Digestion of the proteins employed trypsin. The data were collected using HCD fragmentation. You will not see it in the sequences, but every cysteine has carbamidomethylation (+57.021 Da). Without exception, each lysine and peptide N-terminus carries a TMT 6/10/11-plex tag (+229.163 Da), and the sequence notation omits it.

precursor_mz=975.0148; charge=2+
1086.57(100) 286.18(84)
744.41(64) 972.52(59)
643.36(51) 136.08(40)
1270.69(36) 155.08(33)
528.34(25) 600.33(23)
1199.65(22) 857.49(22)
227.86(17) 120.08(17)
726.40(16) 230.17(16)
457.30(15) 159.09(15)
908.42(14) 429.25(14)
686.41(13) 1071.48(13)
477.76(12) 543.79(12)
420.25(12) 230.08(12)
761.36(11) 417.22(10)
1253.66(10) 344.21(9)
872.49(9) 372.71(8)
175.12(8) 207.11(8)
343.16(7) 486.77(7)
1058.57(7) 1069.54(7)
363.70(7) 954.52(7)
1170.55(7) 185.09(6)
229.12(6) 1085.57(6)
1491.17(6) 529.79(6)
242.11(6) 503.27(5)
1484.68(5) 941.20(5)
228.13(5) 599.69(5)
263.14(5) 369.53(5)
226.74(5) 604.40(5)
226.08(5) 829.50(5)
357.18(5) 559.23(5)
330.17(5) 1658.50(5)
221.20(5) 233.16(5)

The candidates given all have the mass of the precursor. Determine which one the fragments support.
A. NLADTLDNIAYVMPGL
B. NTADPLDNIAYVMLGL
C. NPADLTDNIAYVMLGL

Answer: A, NLADTLDNIAYVMPGL. Tally of matched b and y ions: 12 for A, 1 for B and 1 for C.

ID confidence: secure
Marked peaks: 136.08: imm(Y); 155.08: int(PG); 228.13: int(NI); 229.12: int(LD); 230.08: int(DN); 230.17: cleaved tag; 263.14: int(YV); 286.18: y3; 330.17: int(DTL); 343.16: int(LDN); 344.21: b1; 417.22: y4; 457.30: b2; 528.34: b3; 643.36: b4; 726.40: b5-H2O; 744.41: b5; 829.50: a6; 857.49: b6; 954.52: b7-H2O; 972.52: b7; 1058.57: a8; 1069.54: b8-NH3; 1086.57: b8; 1199.65: b9; 1253.66: b10-NH3; 1270.69: b10